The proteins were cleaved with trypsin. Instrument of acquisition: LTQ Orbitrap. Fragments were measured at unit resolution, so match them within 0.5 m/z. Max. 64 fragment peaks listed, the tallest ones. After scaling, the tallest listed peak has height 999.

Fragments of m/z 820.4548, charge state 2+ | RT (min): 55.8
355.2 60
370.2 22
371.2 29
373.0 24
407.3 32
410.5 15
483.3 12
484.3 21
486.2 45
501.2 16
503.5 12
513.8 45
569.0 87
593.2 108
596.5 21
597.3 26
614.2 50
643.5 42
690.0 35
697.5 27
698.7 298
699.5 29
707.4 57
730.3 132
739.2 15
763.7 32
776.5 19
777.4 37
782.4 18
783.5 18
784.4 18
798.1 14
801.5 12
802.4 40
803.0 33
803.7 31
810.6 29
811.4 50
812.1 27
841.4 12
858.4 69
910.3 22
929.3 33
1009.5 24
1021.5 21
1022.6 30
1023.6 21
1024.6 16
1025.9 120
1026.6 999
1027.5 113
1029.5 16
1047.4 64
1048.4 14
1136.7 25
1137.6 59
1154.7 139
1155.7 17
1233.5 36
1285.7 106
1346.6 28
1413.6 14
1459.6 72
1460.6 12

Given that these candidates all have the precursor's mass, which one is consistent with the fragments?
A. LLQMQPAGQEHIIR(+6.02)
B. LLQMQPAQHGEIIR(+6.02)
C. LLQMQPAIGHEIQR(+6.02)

(B)
Counting the matched b and y ions gives 20 for A, 22 for B and 16 for C.

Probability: 99%
Peak identities: 407.3 -> y3, 593.2 -> y5, 730.3 -> y6, 858.4 -> y7, 929.3 -> y8, 1026.6 -> y9, 513.8 -> y9 2+, 1154.7 -> y10, 1285.7 -> y11, 643.5 -> y11 2+, 707.4 -> y12 2+, 355.2 -> b3, 486.2 -> b4, 614.2 -> b5, 782.4 -> b7, 910.3 -> b8, 1047.4 -> b9, 1233.5 -> b11, 1346.6 -> b12, 1459.6 -> b13, 1009.5 -> y9-NH3, 1137.6 -> y10-NH3, 569.0 -> y10-H2O 2+, 597.3 -> b5-NH3, 698.7 -> y12-H2O 2+ or y12-NH3 2+, 811.4 -> precursor-H2O 2+, 1027.5 -> y9 isotope, 1048.4 -> b9 isotope, 1155.7 -> y10 isotope, 1460.6 -> b13 isotope